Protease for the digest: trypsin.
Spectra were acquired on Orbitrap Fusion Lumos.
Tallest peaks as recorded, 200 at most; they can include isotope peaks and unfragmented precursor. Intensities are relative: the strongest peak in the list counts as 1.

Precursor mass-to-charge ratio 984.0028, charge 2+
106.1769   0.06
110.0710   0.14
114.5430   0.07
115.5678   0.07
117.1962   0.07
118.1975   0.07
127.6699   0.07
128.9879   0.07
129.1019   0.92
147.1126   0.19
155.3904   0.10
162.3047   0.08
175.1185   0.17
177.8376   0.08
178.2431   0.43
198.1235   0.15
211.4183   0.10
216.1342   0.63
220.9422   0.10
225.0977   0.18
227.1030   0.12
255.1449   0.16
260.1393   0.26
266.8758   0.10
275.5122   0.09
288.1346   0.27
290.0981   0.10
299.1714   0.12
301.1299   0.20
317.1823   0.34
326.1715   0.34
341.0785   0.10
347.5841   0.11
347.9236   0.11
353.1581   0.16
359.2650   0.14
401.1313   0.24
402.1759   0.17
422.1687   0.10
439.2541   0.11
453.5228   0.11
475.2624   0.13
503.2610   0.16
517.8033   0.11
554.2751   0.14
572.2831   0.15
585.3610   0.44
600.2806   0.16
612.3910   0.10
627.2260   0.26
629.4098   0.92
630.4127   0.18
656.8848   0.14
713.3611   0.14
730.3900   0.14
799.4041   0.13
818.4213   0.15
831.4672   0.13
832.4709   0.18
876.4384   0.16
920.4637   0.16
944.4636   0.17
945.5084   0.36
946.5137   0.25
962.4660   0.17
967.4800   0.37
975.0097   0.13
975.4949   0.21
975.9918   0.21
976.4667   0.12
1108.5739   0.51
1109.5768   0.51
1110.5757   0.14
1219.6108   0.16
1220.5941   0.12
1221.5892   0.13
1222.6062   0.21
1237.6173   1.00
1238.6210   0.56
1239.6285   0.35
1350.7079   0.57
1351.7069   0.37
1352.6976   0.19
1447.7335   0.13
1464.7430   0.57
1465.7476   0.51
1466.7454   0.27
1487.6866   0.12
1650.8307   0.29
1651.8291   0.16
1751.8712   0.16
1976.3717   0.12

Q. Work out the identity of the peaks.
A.
* 147.1126 = y1 +K
* 359.2650 = y3 +LV
* 629.4098 = y5 +NR
* 831.4672 = y7 +SD
* 945.5084 = y8 +N
* 1108.5739 = y9 +Y
* 1237.6173 = y10 +E
* 1350.7079 = y11 +L
* 1464.7430 = y12 +N
* 1650.8307 = y13 +W
* 1751.8712 = y14 +T
* 876.4384 = y14²⁺
* 216.1342 = b2 +SK
* 317.1823 = b3 +T
* 503.2610 = b4 +W
* 730.3900 = b6 +NL
* 129.1019 = y1-H2O
* 1219.6108 = y10-H2O
* 1220.5941 = y10-NH3
* 198.1235 = b2-H2O
* 299.1714 = b3-H2O
* 600.2806 = b5-NH3
* 713.3611 = b6-NH3
* 475.2624 = a4
* 975.4949 = precursor-NH3²⁺
* 260.1393 = internal TW-CO
* 288.1346 = internal TW
* 301.1299 = internal WN
* 402.1759 = internal TWN
* 630.4127 = y5 13C
* 946.5137 = y8 13C
* 975.9918 = precursor-NH3²⁺ 13C
* 1109.5768 = y9 13C
* 1110.5757 = y9 13C2
* 1221.5892 = y10-NH3 13C
* 1238.6210 = y10 13C
* 1239.6285 = y10 13C2
* 1351.7069 = y11 13C
* 1465.7476 = y12 13C
* 1466.7454 = y12 13C2
* 1651.8291 = y13 13C

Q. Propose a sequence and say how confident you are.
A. SKTWNLEYNSDNRLVK [0.99]

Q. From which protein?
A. Uncharacterized protein (CTM46_08640, A0A2D3LLM4), residues 134 to 149; the same sequence is also encoded elsewhere (other genes: 8).

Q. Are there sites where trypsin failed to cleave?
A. Number missed: 2, directly after K2 and R13.

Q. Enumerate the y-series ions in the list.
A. y1, y3, y5, y7, y8, y9, y10, y11, y12, y13 and y14.

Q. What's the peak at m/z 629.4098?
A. mz=629.4098; ion=y5; description=the last 5 residues (NRLVK), charge 1+